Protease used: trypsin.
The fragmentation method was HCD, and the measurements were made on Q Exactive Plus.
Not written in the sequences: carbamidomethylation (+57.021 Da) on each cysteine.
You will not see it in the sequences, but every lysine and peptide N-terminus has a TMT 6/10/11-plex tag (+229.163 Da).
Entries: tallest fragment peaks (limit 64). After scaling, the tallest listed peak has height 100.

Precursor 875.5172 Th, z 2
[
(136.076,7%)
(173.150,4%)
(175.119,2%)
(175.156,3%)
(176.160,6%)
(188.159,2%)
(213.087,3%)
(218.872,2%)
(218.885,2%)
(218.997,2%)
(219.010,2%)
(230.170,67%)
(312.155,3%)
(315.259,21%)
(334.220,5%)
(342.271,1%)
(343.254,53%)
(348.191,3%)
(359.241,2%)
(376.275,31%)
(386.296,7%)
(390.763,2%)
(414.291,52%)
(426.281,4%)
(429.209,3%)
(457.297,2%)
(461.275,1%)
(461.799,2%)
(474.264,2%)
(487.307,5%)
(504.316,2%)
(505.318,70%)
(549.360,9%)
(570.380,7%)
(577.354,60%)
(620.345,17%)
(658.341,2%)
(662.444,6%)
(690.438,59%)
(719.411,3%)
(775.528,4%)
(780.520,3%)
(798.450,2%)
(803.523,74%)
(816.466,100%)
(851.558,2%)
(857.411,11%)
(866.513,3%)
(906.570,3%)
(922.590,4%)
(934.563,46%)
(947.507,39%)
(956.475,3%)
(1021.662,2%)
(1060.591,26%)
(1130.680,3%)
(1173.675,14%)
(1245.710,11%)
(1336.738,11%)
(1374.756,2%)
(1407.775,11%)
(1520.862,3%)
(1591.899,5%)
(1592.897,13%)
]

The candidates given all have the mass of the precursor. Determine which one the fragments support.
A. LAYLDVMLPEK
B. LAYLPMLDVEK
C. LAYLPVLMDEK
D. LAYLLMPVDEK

D
b and y ions matched: 12 for A, 13 for B, 14 for C and 19 for D.

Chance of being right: 0.99
Assignments: imm. Y 136.076; whole tag 230.170; internal PVD 312.155; a1 315.259; b1 343.254; internal AYL 348.191; y1 376.275; a2 386.296; b2 414.291; internal AYLL 461.275; y2-H2O 487.307; y2 505.318; a3 549.360; b3 577.354; y3 620.345; a4 662.444; b4 690.438; y4 719.411; a5 775.528; y5-H2O 798.450; b5 803.523; y5 816.466; parent-H2O 2+ 866.513; a6 906.570; b6 934.563; y6 947.507; y7 1060.591; b8 1130.680; y8 1173.675; b9 1245.710; y9 1336.738; b10 1374.756; y10 1407.775